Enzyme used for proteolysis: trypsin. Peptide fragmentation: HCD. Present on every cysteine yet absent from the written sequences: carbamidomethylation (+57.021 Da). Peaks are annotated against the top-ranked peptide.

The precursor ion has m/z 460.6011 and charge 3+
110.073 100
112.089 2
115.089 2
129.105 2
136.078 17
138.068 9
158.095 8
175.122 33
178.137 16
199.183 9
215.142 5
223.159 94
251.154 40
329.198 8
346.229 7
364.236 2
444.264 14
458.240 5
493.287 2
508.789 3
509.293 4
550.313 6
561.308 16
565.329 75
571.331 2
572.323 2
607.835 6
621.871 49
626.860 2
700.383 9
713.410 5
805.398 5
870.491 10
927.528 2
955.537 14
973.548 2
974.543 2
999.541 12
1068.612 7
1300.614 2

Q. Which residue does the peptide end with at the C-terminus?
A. The residue is arginine (R).

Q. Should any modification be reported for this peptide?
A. None.

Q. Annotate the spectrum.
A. {"y1": 175.122, "y5": 561.308, "y8(2+)": 444.264, "y9(2+)": 508.789, "y10(2+)": 565.329, "y11(2+)": 621.871, "b2": 251.154, "b3": 364.236, "b4": 493.287, "y1-17": 158.095, "y6-17": 700.383, "y8-17": 870.491, "y9-17": 999.541, "b3-18": 346.229, "a2": 223.159, "immonium H": 110.073, "immonium R-17": 112.089}

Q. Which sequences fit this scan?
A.
  HIIEGLRGSLER - 99%

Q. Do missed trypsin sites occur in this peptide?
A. 1 left uncut: after R7.

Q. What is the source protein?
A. Voltage-gated potassium channel subunit beta-3 (KCNAB3, O43448), residues 176 to 187.

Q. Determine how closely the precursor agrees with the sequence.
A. The theoretical m/z is 460.5966, which gives an error of +9.7 ppm.